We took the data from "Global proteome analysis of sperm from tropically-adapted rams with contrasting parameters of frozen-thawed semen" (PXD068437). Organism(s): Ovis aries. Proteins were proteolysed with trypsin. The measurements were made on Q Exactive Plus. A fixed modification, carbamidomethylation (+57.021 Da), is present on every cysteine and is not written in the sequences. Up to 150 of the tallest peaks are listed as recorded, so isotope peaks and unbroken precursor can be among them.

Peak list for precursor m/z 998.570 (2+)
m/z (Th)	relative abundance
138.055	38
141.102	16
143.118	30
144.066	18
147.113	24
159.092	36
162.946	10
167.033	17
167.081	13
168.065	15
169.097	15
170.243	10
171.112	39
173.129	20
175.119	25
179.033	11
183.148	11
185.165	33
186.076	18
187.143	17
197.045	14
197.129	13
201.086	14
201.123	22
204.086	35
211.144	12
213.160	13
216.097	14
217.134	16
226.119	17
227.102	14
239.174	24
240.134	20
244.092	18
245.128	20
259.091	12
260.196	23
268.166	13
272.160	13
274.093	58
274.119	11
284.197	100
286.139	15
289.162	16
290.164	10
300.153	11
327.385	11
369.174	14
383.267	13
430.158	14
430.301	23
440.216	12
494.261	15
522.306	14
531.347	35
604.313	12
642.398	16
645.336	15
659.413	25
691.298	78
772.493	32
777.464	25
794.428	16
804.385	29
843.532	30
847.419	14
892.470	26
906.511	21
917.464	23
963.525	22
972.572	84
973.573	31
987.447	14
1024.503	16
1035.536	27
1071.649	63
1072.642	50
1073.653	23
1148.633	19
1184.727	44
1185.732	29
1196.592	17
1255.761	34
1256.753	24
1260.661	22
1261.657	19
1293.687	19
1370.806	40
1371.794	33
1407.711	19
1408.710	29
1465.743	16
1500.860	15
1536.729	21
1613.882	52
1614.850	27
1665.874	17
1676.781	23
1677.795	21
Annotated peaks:
284.20,b(3)
972.57,y(9)
1071.65,y(10)
1613.88,y(15)
1184.73,y(11)
1370.81,y(13)
171.11,b(2)
531.35,y(5)
1255.76,y(12)
772.49,y(7)
973.57,y(9) isotope
143.12,a(2)
843.53,y(8)
1185.73,y(11) isotope
659.41,y(6)
147.11,y(1)
430.30,y(4)
260.20,y(2)
430.16,int. DQDA
383.27,b(4)
272.16,int. TGL
300.15,int. DAL
Hits:
  GLLVDQDALVEALQTGLIK, secure
Mods: none
Calculated mass: 1995.1252 Da
Share of listed intensity explained: 34%
Bonds covered: 15 of 18
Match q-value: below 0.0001
Precursor neutral mass: 1995.125 Da
Order not fixed by the main ion series: G1-L2, D5-Q6, G16-L17